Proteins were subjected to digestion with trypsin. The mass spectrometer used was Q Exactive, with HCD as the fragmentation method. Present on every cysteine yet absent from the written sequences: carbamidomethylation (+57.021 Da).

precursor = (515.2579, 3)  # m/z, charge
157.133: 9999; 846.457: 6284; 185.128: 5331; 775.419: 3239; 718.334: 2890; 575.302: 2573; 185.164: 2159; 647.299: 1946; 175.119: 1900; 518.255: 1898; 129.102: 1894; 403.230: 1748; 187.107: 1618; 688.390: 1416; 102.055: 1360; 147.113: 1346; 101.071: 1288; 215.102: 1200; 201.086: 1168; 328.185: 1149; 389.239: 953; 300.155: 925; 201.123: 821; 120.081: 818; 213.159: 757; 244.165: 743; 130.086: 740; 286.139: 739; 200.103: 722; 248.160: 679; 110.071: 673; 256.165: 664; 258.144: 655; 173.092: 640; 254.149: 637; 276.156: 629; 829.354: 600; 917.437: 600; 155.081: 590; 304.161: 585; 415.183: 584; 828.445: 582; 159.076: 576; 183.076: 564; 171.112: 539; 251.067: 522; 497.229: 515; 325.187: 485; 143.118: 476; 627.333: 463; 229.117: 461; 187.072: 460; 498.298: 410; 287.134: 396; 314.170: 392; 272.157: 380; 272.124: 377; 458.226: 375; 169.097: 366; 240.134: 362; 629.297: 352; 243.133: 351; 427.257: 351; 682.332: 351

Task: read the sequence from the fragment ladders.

The precursor ion at m/z 515.2579 carries charge 3+, so its neutral mass is 1542.752 Da.

y-ion series, C-terminus onward, starting at 19.018 (water plus a proton):
y1 175.119: +156.101 = R
y2 304.161: +129.042 = E
y3 403.230: +99.069 = V
y4 518.255: +115.025 = D
y5 647.299: +129.044 = E
y6 718.334: +71.035 = A
y8 917.437: +199.103 = a gap (could be A + Q, in either order)
From the final y ion to the full peptide (MH+): 626.32 = an unresolved gap

b-ion series, N-terminus onward, starting at 1.007 (a proton):
b2 213.159: +212.152 = a gap (could be L/I + V, in either order)
b3 328.185: +115.026 = D
b4 427.257: +99.072 = V
b5 498.298: +71.041 = A
b6 627.333: +129.035 = E

What the steps support is <212.152>DVAE<199.103>AEDVER; they leave the rest open.

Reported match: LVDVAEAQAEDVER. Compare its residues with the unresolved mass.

212.152: LV, 212.152 by calculation
199.103: AQ, 199.096 by calculation
Peptide mass: 1542.753 Da (calculated).

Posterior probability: 0.99
Matched peaks: 101.071 = imm Q, 102.055 = imm E, 175.119 = y_1, 185.164 = a_2, 213.159 = b_2, 272.124 = int(AEA), 286.139 = int(DVA), 287.134 = y_2-NH3, 300.155 = int(VAE), 304.161 = y_2, 314.170 = int(VDV), 328.185 = b_3, 403.230 = y_3, 415.183 = y_7-NH3++, 427.257 = b_4, 498.298 = b_5, 518.255 = y_4, 627.333 = b_6, 629.297 = y_5-H2O, 647.299 = y_5, 718.334 = y_6, 917.437 = y_8